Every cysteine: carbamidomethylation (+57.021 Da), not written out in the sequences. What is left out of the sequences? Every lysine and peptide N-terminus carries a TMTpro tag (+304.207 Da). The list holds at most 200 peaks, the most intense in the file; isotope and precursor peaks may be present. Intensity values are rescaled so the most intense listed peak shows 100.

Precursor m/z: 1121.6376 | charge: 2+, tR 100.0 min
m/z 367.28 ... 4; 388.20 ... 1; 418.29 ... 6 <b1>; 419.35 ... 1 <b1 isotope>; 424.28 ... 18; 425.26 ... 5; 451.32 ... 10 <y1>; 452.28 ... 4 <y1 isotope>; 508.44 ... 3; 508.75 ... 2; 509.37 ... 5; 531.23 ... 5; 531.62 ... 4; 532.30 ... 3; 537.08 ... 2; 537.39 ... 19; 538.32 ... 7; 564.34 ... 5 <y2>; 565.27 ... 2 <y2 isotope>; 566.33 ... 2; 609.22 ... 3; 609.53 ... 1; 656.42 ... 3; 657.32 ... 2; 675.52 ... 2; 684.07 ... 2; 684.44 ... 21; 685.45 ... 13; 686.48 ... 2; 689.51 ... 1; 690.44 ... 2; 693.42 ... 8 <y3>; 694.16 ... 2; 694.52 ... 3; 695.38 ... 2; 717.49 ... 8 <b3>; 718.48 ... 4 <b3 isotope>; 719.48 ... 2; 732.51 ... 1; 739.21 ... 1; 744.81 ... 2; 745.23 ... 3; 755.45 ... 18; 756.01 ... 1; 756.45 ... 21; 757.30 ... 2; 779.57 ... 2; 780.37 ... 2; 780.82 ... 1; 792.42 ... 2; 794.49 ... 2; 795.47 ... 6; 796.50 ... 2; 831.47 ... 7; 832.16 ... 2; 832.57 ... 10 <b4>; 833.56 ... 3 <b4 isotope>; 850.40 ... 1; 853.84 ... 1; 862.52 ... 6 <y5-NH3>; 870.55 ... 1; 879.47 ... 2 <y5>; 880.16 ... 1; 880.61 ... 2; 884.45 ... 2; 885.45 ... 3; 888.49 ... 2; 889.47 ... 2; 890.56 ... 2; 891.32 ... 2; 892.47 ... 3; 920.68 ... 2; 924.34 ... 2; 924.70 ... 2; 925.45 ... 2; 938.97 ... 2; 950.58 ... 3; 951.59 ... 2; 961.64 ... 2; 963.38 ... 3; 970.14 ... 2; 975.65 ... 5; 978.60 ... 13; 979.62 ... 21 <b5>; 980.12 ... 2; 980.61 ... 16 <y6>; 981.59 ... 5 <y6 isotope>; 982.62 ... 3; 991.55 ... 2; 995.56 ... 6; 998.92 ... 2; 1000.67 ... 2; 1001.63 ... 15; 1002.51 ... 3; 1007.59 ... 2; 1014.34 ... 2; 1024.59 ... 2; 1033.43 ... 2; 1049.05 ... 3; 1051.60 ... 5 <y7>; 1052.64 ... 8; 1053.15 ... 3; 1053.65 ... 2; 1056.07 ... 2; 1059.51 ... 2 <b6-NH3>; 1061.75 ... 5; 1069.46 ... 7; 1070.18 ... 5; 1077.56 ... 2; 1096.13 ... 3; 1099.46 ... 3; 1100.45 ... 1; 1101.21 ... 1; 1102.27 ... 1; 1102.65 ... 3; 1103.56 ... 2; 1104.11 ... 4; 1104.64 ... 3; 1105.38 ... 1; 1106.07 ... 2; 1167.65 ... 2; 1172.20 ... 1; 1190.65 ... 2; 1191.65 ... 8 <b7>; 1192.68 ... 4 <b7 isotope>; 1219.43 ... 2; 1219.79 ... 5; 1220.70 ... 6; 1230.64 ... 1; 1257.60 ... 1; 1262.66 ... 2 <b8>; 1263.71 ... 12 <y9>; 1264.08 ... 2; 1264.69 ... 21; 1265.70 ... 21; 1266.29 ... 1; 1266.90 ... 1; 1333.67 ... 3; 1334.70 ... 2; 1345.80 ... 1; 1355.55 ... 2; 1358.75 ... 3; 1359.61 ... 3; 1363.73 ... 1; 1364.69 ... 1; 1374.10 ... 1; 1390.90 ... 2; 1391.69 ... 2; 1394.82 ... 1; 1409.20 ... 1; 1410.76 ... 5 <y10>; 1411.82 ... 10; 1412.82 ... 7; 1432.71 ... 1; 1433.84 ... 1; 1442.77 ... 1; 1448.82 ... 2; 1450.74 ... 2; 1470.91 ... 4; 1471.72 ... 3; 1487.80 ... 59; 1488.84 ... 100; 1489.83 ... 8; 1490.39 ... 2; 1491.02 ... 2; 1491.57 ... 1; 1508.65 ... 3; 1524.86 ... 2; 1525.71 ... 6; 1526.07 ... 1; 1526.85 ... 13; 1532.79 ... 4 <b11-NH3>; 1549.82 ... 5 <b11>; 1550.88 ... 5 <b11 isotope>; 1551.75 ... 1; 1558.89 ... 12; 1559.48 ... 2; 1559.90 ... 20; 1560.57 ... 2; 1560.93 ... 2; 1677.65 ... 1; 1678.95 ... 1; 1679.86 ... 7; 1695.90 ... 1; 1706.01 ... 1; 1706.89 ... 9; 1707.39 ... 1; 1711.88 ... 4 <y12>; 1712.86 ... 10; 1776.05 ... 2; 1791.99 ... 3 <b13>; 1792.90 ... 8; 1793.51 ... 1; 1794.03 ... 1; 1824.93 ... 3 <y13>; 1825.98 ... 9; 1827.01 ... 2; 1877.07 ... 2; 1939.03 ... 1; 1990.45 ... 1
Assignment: LLWN(deam)FPDATSVEIK - about even
Precursor neutral mass: 2241.261 Da

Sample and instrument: Derived from Streptomyces formicae. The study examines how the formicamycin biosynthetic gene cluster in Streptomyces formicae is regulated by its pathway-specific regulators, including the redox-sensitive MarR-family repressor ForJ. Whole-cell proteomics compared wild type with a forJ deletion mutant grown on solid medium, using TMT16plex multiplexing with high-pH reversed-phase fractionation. The sample: material: whole-cell biomass; medium: SFM agar; time: 5 days growth. The protein sample was treated with trypsin for digestion. Setup: Orbitrap Eclipse, CID. The fragment scans are low resolution (about ±0.5 m/z).